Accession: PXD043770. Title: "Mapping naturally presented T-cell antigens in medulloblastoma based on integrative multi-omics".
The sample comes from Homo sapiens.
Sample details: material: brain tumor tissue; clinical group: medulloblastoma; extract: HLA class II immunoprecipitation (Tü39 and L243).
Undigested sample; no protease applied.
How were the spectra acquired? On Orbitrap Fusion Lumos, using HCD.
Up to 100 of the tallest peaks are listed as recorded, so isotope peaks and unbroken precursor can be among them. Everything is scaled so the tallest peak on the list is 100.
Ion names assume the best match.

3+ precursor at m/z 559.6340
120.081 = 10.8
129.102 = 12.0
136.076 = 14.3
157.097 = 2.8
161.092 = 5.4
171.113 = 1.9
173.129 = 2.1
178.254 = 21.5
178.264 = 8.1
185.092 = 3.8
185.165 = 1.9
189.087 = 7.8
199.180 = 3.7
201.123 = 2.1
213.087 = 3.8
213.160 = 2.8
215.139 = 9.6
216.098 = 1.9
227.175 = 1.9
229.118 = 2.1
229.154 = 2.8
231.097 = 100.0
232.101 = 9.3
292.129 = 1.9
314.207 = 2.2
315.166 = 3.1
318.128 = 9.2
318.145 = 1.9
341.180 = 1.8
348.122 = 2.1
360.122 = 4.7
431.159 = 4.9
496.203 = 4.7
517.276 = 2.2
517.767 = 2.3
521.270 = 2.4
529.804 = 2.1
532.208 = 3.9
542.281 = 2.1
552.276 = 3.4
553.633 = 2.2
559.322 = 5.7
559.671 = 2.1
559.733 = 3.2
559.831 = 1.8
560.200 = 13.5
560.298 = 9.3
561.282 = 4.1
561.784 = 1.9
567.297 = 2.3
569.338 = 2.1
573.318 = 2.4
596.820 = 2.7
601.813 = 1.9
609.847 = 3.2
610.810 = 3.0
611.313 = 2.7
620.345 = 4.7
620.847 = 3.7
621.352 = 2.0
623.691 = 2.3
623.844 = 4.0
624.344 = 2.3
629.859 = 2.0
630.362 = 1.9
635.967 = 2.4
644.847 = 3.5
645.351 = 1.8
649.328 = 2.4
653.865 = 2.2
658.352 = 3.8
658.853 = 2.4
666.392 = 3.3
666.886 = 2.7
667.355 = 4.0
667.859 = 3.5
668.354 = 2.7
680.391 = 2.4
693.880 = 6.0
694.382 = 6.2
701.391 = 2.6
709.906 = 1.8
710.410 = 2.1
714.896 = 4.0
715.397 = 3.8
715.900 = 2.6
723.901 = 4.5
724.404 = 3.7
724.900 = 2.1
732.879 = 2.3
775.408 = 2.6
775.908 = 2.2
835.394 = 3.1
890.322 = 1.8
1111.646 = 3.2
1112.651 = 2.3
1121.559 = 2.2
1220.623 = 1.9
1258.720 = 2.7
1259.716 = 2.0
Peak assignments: imm(F) = 120.081 | internal-SP-28 = 157.097 | a2 = 161.092 | internal-AV = 171.113 | internal-LS-28 = 173.129 | internal-SP = 185.092 | internal-VL-28 = 185.165 | b2 = 189.087 | internal-LL-28 = 199.180 | internal-LS = 201.123 | y2-18 = 213.087 | internal-VL = 213.160 | internal-LL = 227.175 | y2 = 231.097 | y2 M+1 = 232.101 | internal-SFG = 292.129 | internal-LLS = 314.207 | internal-GEK = 315.166 | y3 = 318.128 | b3-18 = 318.145 | b10^2+ = 517.767 | b5 = 521.270 | precursor-18^3+ = 553.633 | b11^2+ = 567.297 | b12^2+ = 623.844 | b12^2+ M+1 = 624.344 | b6 = 649.328 | b13^2+ = 680.391 | b14-18^2+ = 714.896 | b14-18^2+ M+1 = 715.397 | b14-18^2+ M+2 = 715.900 | b14^2+ = 723.901 | b14^2+ M+1 = 724.404 | b14^2+ M+2 = 724.900 | b8 = 835.394
Peptide call: TSFGKQGEKAVLLSPD - confident, 99%
Formula: C74H121N19O25 | Calculated mass: 1675.8781 Da | Mass error: +1.2 ppm | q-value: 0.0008 | Protein match: MAM domain-containing protein 2 (MAMDC2, Q7Z304) | Location: 57-72 | Protein's organism: Homo sapiens | Neutral mass: 1675.880 Da | Stretches of unproven order: T1-S2, F3-K5, G7-E8, K9-A10, P15-D16